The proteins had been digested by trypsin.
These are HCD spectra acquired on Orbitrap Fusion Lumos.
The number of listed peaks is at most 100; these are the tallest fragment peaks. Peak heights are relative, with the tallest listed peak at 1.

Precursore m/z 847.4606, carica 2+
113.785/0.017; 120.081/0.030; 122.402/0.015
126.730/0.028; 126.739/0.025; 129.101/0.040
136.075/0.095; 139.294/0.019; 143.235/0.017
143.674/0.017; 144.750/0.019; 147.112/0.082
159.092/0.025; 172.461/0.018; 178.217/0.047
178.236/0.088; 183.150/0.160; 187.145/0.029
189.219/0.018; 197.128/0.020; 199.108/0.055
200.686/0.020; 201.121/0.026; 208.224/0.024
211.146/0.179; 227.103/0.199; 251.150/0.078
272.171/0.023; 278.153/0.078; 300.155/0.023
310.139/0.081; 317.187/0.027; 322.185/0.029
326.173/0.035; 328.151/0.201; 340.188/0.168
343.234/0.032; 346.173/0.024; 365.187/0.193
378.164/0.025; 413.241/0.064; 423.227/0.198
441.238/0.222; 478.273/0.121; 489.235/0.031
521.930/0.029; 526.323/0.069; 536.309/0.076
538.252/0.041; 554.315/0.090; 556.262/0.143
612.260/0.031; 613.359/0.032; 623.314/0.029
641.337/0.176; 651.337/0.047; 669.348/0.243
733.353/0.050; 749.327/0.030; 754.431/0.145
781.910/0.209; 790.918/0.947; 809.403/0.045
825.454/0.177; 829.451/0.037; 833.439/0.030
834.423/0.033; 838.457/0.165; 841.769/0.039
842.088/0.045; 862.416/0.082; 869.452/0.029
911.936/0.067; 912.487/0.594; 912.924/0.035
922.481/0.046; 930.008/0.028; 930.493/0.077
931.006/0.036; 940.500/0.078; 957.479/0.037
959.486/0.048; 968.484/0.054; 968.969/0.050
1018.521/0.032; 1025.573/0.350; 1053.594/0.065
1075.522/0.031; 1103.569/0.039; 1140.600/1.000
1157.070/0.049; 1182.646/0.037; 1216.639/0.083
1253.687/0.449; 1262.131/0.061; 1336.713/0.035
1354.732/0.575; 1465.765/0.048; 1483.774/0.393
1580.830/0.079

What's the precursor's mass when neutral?
Neutral mass: 1692.907 Da; formula: (m/z − 1.00728) × 2.

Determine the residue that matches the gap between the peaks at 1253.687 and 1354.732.
The spacing of 101.045 matches threonine (T), whose residue mass is 101.048.

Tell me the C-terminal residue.
Lysine, symbol K.

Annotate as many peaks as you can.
[(147.11, "y1"), (278.15, "y2"), (365.19, "y3"), (478.27, "y4"), (641.34, "y5"), (754.43, "y6"), (825.45, "y7"), (912.49, "y8"), (1025.57, "y9"), (1140.60, "y10"), (1253.69, "y11"), (1354.73, "y12"), (1483.77, "y13"), (1580.83, "y14"), (790.92, "y14^2"), (211.15, "b2"), (340.19, "b3"), (441.24, "b4"), (554.32, "b5"), (669.35, "b6"), (869.45, "b8"), (940.50, "b9"), (1053.59, "b10"), (1216.64, "b11"), (129.10, "y1-H2O"), (623.31, "y5-H2O"), (1336.71, "y12-H2O"), (1465.77, "y13-H2O"), (781.91, "y14-H2O^2"), (423.23, "b4-H2O"), (536.31, "b5-H2O"), (651.34, "b6-H2O"), (922.48, "b9-H2O"), (183.15, "a2"), (413.24, "a4"), (526.32, "a5"), (838.46, "precursor-H2O^2"), (199.11, "int PE-CO"), (227.10, "int PE"), (310.14, "int PET-H2O"), (328.15, "int PET"), (556.26, "int PETID"), (136.08, "imm. Y")]

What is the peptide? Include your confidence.
LPETIDLSALYLSMK [99%]

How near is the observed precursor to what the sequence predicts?
theoretical_mz=847.4577; error=+3.4 ppm.